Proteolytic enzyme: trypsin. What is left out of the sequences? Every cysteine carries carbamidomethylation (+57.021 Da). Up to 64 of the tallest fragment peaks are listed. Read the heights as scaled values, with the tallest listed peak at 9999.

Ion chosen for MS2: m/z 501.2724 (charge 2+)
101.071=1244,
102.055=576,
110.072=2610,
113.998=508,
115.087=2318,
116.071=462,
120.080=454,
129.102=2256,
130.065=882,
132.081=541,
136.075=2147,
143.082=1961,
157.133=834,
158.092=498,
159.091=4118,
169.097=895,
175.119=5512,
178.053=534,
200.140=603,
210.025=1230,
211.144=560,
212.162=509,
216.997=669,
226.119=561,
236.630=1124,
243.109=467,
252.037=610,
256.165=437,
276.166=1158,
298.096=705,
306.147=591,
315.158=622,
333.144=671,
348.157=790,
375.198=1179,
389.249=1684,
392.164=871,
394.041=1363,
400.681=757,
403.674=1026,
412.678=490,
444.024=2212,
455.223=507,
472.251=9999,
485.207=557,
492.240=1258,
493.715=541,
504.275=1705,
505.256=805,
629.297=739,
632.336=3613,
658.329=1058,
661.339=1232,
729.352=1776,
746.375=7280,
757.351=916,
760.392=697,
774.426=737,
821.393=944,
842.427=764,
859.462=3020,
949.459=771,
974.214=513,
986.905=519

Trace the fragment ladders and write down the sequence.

Precursor at m/z 501.2724 and 2+, hence neutral mass 1000.530 Da.

y ions, from the C-terminus, starting at water plus a proton (19.018):
y1 175.119: +156.101 = R
y2 276.166: +101.047 = T
y3 389.249: +113.083 = L/I
y4 504.275: +115.026 = D
y5 632.336: +128.061 = Q
y6 746.375: +114.039 = N
y7 859.462: +113.087 = L/I
Mass difference, last y ion to MH+: 142.08 = a gap consistent with A + A

b series from the N-terminal end, starting value H+ (1.007):
b2 143.082: +142.075 = a gap consistent with A + A
b3 256.165: +113.083 = L/I

From these steps alone: {142.075}LNQDLTR. Leu and Ile weigh the same, so both are written L.

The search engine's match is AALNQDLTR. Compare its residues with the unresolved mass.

- AA: calculated 142.074, observed 142.075
Total: 1000.530 Da calculated, 1000.530 Da from the precursor.

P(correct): 0.99
Ions assigned: 175.119 y1 | 276.166 y2 | 389.249 y3 | 504.275 y4 | 632.336 y5 | 746.375 y6 | 859.462 y7 | 143.082 b2 | 256.165 b3 | 158.092 y1-NH3 | 729.352 y6-NH3 | 842.427 y7-NH3 | 115.087 a2 | 101.071 imm(Q)
Looks chimeric with: RFSNVGLVHTSER (3+, m/z 501.27): 492.240 y4 | 629.297 y5 | 661.339 b6 | 774.426 b7